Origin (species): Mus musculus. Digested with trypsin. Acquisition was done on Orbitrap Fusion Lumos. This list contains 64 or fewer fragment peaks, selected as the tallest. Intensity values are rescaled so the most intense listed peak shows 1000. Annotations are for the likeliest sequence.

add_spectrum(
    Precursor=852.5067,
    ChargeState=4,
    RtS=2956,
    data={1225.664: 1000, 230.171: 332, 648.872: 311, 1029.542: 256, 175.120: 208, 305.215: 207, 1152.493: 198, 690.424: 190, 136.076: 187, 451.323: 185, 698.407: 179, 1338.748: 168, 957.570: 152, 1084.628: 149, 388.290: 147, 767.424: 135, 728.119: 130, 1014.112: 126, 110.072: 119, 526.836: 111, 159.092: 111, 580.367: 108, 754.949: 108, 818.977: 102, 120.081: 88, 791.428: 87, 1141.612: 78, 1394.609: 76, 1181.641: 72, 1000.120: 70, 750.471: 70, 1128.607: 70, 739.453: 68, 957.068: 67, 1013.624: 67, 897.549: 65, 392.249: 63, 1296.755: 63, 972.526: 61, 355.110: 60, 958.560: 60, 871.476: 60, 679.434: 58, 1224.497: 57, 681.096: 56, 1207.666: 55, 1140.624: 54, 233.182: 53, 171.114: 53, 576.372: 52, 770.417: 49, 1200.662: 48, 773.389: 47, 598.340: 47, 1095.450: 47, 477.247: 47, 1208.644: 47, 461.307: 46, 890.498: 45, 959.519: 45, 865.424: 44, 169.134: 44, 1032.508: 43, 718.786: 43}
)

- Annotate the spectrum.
  175.12 = y1+ +R | 598.34 = y4+ +LYF | 770.42 = y6+ +AT | 871.48 = y7+ +T | 972.53 = y8+ +T | 1029.54 = y9+ +G | 1128.61 = y10+ +V | 1225.66 = y11+ +P | 1338.75 = y12+ +L | 392.25 = b1+ +[+304.2071]-S | 526.84 = b4++ +LK[+304.2071]D | 648.87 = b6++ +ED | 698.41 = b7++ +V | 754.95 = b8++ +L | 818.98 = b9++ +Q | 690.42 = b10+++ +K[+304.2071] | 728.12 = b11+++ +L | 1208.64 = y11-NH3+ | 120.08 = Imm-F | 136.08 = Imm-Y | 305.22 = tag ion

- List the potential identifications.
  [+304.2071]-SLK[+304.2071]DEDVLQK[+304.2071]LPVGTTATLYFR (confidence 99%)

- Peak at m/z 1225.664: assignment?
  You are looking at y11+ at m/z 1225.664, which corresponds to the last 11 residues (PVGTTATLYFR), charge 1+.

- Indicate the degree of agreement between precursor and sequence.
  That is an error of +8.3 ppm, since the calculated m/z is 852.4996.

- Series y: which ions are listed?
  y1, y4, y6, y7, y8, y9, y10, y11 and y12.

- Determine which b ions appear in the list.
  b1, b4, b6, b7, b8, b9, b10 and b11.